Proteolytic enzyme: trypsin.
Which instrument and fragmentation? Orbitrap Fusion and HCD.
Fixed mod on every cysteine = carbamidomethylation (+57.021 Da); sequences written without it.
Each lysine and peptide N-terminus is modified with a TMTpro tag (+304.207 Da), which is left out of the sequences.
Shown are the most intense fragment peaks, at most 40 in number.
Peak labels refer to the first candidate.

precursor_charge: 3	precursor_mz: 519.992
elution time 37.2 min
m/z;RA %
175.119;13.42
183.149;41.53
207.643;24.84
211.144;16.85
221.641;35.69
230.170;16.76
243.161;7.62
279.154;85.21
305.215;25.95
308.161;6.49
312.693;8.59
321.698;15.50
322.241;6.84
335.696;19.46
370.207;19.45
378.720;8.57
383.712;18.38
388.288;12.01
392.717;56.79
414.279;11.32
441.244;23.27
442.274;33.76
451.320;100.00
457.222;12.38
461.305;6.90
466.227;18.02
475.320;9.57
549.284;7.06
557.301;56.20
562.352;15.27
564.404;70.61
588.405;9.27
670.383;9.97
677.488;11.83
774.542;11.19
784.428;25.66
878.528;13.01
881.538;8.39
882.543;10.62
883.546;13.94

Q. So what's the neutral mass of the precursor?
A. 1556.954 Da, from (m/z − 1.00728) × 3.

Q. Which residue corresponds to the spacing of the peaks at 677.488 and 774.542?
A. The gap amounts to 97.054; the matching residue is proline (P) at residue mass 97.053.

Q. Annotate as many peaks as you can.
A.
y1: 451.320
y2: 564.404
y3: 677.488
y4: 774.542
b1: 442.274
b1(2+): 221.641
b2: 557.301
b2(2+): 279.154
b3: 670.383
b3(2+): 335.696
b4: 784.428
b4(2+): 392.717
b5(2+): 441.244
b4-H2O(2+): 383.712
a1: 414.279
int PL-CO: 183.149
int PL: 211.144
intact tag: 305.215

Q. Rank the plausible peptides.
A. HDLNPLIK
Confidence in the match: 0.99
Close rivals: none

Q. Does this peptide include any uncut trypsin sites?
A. No.

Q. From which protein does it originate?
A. Cation-independent mannose-6-phosphate receptor (Igf2r, G3V824), residues 177 to 184.

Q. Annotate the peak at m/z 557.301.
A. At m/z 557.301: b2, corresponding to the first 2 residues (HD), charge 1+.

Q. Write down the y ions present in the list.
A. y1, y2, y3 and y4.